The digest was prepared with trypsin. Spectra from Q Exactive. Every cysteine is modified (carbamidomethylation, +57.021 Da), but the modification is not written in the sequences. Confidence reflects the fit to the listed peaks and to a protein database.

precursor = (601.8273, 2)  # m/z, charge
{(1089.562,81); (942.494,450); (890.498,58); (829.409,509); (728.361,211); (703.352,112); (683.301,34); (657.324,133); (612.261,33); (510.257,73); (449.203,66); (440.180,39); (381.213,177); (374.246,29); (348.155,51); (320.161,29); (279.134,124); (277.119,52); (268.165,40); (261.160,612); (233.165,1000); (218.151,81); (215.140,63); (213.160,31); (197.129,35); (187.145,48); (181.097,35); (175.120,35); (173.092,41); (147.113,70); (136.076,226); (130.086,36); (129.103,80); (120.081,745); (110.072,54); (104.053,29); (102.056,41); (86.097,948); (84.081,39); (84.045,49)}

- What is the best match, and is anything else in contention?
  {"LFITAFEYAK": "firm, 99%"}

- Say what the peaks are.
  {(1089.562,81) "y9+"; (942.494,450) "y8+"; (890.498,58) "none"; (829.409,509) "y7+"; (728.361,211) "y6+"; (703.352,112) "none"; (683.301,34) "none"; (657.324,133) "y5+"; (612.261,33) "none"; (510.257,73) "y4+"; (449.203,66) "internal TAFE"; (440.180,39) "internal FEY"; (381.213,177) "y3+"; (374.246,29) "b3+"; (348.155,51) "internal AFE"; (320.161,29) "y5-H2O++"; (279.134,124) "none"; (277.119,52) "internal FE"; (268.165,40) "none"; (261.160,612) "b2+"; (233.165,1000) "a2+"; (218.151,81) "y2+"; (215.140,63) "internal IT"; (213.160,31) "none"; (197.129,35) "internal IT-H2O"; (187.145,48) "internal IT-CO"; (181.097,35) "none"; (175.120,35) "none"; (173.092,41) "internal TA"; (147.113,70) "y1+"; (136.076,226) "immonium Y"; (130.086,36) "y1-NH3+"; (129.103,80) "y1-H2O+"; (120.081,745) "immonium F"; (110.072,54) "none"; (104.053,29) "none"; (102.056,41) "immonium E"; (86.097,948) "immonium L/I"; (84.081,39) "immonium K-NH3"; (84.045,49) "immonium E-H2O"}

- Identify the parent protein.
  Isocitrate/isopropylmalate dehydrogenase family protein (GPY51_18835, A0A6L9JSR8), residues 180 to 189.

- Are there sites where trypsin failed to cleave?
  Count: 0.

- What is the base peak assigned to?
  Peak m/z 233.165 -> a2+: the first 2 residues (LF), charge 1+, minus CO.

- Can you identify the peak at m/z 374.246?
  mz=374.246; ion=b3+; description=the first 3 residues (LFI), charge 1+